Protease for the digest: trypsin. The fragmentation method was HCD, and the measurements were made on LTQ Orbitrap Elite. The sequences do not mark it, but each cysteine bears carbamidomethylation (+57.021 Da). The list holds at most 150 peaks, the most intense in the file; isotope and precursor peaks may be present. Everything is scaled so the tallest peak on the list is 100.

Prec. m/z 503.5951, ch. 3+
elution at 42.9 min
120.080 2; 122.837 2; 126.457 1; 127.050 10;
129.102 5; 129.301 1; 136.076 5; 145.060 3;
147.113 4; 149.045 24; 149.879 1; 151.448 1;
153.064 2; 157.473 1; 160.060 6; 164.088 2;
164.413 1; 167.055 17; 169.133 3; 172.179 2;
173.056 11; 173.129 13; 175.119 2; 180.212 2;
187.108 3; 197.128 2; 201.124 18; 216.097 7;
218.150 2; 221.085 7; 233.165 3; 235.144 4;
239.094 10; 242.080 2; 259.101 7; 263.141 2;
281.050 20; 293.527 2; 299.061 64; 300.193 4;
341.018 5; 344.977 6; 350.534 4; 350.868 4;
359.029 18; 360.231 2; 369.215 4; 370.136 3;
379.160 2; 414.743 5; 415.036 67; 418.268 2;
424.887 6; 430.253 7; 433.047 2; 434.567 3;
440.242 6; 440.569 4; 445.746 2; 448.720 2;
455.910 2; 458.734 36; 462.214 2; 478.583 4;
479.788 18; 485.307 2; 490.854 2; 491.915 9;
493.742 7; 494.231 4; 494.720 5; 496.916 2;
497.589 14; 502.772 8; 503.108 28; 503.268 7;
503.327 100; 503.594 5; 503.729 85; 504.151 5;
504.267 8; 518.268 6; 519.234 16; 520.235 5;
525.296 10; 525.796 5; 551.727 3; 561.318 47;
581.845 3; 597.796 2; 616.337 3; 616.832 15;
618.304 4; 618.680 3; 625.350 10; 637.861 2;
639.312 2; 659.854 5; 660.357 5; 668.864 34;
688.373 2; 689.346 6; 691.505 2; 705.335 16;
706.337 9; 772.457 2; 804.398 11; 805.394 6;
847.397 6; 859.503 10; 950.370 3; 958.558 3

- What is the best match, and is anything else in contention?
  GDSQYVSINRLEK
Estimated probability: 99%

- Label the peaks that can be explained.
    129.102 y1-H2O
  136.076 immonium Y
  145.060 a2
  147.113 y1
  173.056 b2
  242.080 b3-H2O
  300.193 internal-VSI
  370.136 b4-H2O
  379.160 internal-SQY
  430.253 y7++
  479.788 y8++
  497.589 prec-H2O+++
  503.594 prec+++
  561.318 y9++
  616.832 y10-NH3++
  625.350 y10++
  659.854 y11-H2O++
  660.357 y11-NH3++
  668.864 y11++
  859.503 y7

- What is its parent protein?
  Elongator complex protein 1 (elp1, O59704), residues 217 to 229.

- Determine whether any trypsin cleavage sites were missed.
  The sequence shows 1: after R10.